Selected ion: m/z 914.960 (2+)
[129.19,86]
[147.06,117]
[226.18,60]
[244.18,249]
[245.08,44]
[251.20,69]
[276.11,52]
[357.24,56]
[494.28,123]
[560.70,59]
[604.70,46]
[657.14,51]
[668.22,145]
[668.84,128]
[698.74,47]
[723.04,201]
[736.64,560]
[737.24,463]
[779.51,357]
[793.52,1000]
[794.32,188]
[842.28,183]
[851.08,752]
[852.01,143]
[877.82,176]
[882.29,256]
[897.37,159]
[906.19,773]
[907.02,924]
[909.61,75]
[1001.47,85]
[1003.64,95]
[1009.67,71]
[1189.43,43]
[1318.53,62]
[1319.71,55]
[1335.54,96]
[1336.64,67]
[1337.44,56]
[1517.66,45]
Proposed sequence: RRYMEENNLEHIPK 0.90
Modified residues: none
Elemental formula: C78H125N25O24S
Matched intensity: 50%
Bond coverage: 4 of 13
From protein: Oxysterol-binding protein-related protein 6 (Osbpl6, Q8BXR9)
Residues: 908-921
Order not fixed by the main ion series: R1-E10
Fragment assignments: a1 or y1-18 = 129.19, y1 = 147.06, y2-18 = 226.18, y2 = 244.18, y3 = 357.24, y4 = 494.28, b10^2+ or y11-18^2+ = 668.22, y6 or b5 = 736.64, b11^2+ = 737.24, b12^2+ = 793.52, b13^2+ = 842.28, p-18^2+ = 906.19, b9-17 = 1189.43, b10-17 = 1318.53, b10-17 M+1 = 1319.71, b10 = 1335.54

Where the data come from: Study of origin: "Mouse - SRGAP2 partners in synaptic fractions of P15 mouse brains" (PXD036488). The sample material stems from Mus musculus. Experimental condition: strain: Swiss; material: brain synaptic membrane fraction; time: postnatal day 15; extract: co-immunoprecipitation, on-bead tryptic digest. Protease used: trypsin. MS2 spectra: HCD, acquired on Orbitrap Fusion. Fragment m/z values are accurate only to about 0.5.